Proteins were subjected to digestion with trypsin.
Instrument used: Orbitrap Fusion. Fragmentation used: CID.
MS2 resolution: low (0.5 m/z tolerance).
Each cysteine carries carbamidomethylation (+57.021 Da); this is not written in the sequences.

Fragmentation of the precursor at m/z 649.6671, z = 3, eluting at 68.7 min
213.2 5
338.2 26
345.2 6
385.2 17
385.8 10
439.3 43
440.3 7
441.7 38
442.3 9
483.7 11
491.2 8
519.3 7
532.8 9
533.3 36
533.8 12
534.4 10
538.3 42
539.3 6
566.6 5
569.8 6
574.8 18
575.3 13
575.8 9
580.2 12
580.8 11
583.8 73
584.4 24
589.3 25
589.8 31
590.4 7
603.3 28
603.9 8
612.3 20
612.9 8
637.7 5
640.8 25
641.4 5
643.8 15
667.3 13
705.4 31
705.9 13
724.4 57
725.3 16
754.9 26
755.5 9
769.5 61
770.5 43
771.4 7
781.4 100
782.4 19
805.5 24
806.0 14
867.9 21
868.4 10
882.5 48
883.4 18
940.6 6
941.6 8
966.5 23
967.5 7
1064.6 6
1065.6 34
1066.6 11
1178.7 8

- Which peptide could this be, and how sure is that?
  VLVGHPAYEVTGGEVTYR, very strong

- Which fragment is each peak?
  y2 at 338.2 | y3 at 439.3 | y4 at 538.3 | y5 at 667.3 | y6 at 724.4 | y7 at 781.4 | y8 at 882.5 | y8²⁺ at 441.7 | y9²⁺ at 491.2 | y16²⁺ at 867.9 | b2 at 213.2 | b9 at 966.5 | b9²⁺ at 483.7 | b10 at 1065.6 | b10²⁺ at 533.3 | b11²⁺ at 583.8 | b12²⁺ at 612.3 | b13²⁺ at 640.8 | b14²⁺ at 705.4 | b15²⁺ at 754.9 | b16²⁺ at 805.5 | b11-H2O²⁺ at 574.8 | b6 or b12-H2O²⁺ at 603.3 | precursor-H2O³⁺ at 643.8 | y3+i at 440.3 | y4+i at 539.3 | y6+i at 725.3 | y7+i at 782.4 | y8+i at 883.4 | b9+i at 967.5 | b10+i at 1066.6

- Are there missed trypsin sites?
  Zero missed sites.

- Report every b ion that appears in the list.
  b2, b9, b10, b11, b12, b13, b14, b15 and b16.

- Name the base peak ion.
  Ion y7 is the peak at m/z 781.4: the last 7 residues (GGEVTYR), charge 1+.